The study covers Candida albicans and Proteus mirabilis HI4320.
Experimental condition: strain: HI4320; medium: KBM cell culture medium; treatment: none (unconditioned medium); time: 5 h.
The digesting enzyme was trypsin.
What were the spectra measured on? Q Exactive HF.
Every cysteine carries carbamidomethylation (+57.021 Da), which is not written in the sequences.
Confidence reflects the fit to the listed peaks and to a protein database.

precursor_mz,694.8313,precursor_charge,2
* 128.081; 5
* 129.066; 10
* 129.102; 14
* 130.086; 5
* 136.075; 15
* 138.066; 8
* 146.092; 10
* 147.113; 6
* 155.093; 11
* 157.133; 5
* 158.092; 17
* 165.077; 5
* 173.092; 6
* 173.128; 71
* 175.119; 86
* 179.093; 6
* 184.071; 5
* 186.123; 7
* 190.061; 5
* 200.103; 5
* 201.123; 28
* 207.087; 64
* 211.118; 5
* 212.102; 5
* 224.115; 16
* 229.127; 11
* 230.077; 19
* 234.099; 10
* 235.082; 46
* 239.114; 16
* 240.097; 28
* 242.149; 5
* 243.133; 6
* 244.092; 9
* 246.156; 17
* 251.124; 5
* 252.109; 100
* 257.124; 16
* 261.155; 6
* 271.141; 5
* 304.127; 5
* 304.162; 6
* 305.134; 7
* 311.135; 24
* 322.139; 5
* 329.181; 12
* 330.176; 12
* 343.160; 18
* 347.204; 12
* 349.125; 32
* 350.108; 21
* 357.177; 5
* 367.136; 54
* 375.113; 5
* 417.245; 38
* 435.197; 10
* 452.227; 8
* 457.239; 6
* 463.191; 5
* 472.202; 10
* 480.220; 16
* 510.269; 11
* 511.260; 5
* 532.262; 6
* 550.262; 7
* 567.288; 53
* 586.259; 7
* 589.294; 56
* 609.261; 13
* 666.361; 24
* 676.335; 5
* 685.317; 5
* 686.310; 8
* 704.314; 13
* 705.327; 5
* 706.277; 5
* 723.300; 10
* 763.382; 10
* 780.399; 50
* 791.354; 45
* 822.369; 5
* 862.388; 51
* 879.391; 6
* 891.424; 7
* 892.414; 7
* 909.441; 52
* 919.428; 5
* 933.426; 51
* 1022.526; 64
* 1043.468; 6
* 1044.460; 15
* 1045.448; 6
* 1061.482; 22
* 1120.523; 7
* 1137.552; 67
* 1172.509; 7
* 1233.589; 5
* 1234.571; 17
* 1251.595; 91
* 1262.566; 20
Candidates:
1. HNDLENVGYTAR (0.99)
Precursor error: +0.0 ppm | Species: Proteus mirabilis | Stretches of unproven order: none
Assignments: 136.075 is immonium Y, 158.092 is y1-NH3, 173.092 is internal TA, 175.119 is y1, 224.115 is a2, 229.127 is y2-NH3, 230.077 is internal ND, 234.099 is b2-H2O, 235.082 is b2-NH3, 243.133 is internal LE, 244.092 is internal EN, 246.156 is y2, 252.109 is b2, 271.141 is internal NVG, 304.127 is internal GYT-H2O, 322.139 is internal GYT, 330.176 is y3-NH3, 343.160 is internal NDL, 347.204 is y3, 349.125 is b3-H2O, 350.108 is b3-NH3, 357.177 is internal LEN, 367.136 is b3, 452.227 is a4, 463.191 is b4-NH3, 472.202 is internal NDLE, 480.220 is b4, 510.269 is y4, 550.262 is y5-NH3, 567.288 is y5, 609.261 is b5, 666.361 is y6, 686.310 is precursor-NH3++, 706.277 is b6-NH3, 723.300 is b6, 780.399 is y7, 822.369 is b7, 879.391 is b8, 891.424 is y8-H2O, 892.414 is y8-NH3, 909.441 is y8, 1022.526 is y9, 1120.523 is y10-NH3, 1137.552 is y10, 1233.589 is y11-H2O, 1234.571 is y11-NH3, 1251.595 is y11